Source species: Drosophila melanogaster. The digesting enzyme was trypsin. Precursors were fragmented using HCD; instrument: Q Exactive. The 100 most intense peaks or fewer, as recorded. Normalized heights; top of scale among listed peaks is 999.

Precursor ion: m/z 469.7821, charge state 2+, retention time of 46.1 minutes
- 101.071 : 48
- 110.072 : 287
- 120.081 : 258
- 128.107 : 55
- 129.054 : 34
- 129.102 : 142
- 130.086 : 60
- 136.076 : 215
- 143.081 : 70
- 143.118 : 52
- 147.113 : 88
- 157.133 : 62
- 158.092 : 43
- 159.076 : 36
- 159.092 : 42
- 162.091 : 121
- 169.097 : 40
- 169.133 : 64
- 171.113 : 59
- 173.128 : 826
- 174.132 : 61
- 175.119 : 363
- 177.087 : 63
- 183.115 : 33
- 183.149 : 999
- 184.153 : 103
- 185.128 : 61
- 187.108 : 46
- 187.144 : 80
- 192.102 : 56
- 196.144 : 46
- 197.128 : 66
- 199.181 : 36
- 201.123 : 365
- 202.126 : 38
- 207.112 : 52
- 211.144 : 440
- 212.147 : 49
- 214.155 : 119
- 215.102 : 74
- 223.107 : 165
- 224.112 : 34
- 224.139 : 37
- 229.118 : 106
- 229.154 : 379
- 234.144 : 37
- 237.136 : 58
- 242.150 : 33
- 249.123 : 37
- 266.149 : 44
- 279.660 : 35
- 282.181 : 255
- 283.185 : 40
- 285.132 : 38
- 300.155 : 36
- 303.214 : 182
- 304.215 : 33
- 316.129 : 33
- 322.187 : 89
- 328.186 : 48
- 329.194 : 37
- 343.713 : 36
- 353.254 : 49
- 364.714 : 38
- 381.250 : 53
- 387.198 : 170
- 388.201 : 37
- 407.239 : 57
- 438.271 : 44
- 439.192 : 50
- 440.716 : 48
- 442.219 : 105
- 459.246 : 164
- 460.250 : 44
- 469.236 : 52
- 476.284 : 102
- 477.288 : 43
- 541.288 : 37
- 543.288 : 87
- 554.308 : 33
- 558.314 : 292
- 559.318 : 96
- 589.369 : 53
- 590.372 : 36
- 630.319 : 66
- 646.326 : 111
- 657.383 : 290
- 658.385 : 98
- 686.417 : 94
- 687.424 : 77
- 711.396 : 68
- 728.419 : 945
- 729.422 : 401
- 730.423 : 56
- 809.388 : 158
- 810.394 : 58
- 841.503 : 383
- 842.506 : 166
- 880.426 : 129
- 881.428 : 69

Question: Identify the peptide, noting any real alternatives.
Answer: PLAVVHFR (prob. 99%)

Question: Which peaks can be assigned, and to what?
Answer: y(1)+ at 175.119; y(2)+ at 322.187; y(3)+ at 459.246; y(4)+ at 558.314; y(4)++ at 279.660; y(5)+ at 657.383; y(5)++ at 329.194; y(6)+ at 728.419; y(6)++ at 364.714; y(7)+ at 841.503; b(2)+ at 211.144; b(3)+ at 282.181; b(4)+ at 381.250; y(1)-NH3+ at 158.092; y(3)-NH3+ at 442.219; y(4)-NH3+ at 541.288; y(6)-NH3+ at 711.396; a(2)+ at 183.149; a(4)+ at 353.254; internal-AV-CO at 143.118; internal-LA-CO at 157.133; internal-AV at 171.113; internal-LA at 185.128; internal-VH at 237.136; internal-HF at 285.132; internal-AVVH at 407.239; Imm-H at 110.072; Imm-F at 120.081; a(2)+ isotope at 184.153; b(2)+ isotope at 212.147; b(3)+ isotope at 283.185; y(3)+ isotope at 460.250; y(4)+ isotope at 559.318; y(5)+ isotope at 658.385; y(6)+ isotope at 729.422; y(6)+ 2nd isotope at 730.423; y(7)+ isotope at 842.506

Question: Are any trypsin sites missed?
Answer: There are none.

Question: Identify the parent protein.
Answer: Large ribosomal subunit protein uL2 (RpL8, Q9V3G1), residues 57 to 64 (shared; other genes: 1).